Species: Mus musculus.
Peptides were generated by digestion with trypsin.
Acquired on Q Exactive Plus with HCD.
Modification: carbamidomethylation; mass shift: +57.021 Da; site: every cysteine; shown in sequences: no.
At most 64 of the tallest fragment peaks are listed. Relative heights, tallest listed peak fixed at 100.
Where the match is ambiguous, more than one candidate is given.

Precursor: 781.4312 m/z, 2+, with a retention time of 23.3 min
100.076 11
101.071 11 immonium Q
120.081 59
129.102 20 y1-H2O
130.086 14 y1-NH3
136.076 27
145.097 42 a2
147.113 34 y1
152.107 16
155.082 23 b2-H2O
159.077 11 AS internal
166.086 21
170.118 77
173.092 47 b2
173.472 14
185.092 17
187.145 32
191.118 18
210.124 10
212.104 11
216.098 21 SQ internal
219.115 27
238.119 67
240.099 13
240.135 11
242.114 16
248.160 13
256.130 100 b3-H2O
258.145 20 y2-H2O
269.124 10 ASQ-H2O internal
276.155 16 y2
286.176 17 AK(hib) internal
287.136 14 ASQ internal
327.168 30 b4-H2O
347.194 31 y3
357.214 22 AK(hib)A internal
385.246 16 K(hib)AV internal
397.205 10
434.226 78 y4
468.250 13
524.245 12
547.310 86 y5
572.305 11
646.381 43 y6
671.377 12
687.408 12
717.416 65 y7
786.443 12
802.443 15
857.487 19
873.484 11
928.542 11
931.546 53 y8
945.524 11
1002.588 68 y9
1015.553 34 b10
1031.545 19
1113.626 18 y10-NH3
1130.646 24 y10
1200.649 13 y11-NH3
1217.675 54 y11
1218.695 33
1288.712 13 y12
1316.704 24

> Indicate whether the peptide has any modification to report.
Yes, it is modified: hydroxyisobutyrylation on K8.

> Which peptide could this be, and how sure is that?
ATTASQAK(hib)AVLSAEK
Certainty: 90%

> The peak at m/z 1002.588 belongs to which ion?
m/z 1002.588 is labelled y9, which refers to the last 9 residues (AKAVLSAEK), charge 1+.